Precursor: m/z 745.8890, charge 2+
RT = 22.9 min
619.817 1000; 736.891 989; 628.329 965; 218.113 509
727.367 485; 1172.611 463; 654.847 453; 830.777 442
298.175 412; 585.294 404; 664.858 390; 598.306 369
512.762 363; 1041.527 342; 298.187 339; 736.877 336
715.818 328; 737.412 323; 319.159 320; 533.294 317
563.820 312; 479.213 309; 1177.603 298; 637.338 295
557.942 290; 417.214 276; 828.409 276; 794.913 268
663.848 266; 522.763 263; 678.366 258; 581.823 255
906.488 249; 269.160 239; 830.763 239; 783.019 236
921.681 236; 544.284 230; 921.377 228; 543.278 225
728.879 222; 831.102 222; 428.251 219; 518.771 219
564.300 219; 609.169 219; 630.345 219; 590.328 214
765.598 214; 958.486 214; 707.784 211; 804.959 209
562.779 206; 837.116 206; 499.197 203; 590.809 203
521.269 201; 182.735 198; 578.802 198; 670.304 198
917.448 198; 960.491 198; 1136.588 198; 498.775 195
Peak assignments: {"y2 +AQ": 218.113, "y3 +T": 319.159, "y5 +TL": 533.294, "b4": 428.251, "b5 +D": 543.278, "b9": 958.486, "b11 +TL": 1172.611, "b12++ +T": 637.338, "b10-H2O": 1041.527, "b10-H2O++": 521.269, "b12-H2O++": 628.329, "b13-H2O++": 663.848, "p-H2O++": 736.877}
Possible sequences:
  QSVIDKASETLTAQ - probable
Mods: none; Molecular formula: C62H107N17O25; Calculated mass: 1489.7624 Da; Precursor error: +0.7 ppm; From protein: Apolipoprotein A-I (Apoa1, Q00623); Position in protein: 251-264; Taxon: Mus musculus; Neutral mass: 1489.763 Da; Order not fixed by the main ion series: Q1-I4, K6-E9, T10-L11, A13-Q14

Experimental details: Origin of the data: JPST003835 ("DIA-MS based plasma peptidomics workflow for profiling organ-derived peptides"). Species of origin: Mus musculus. Sample conditions: material: plasma; extract: endogenous peptide extract. Protease: none. Spectra from timsTOF HT.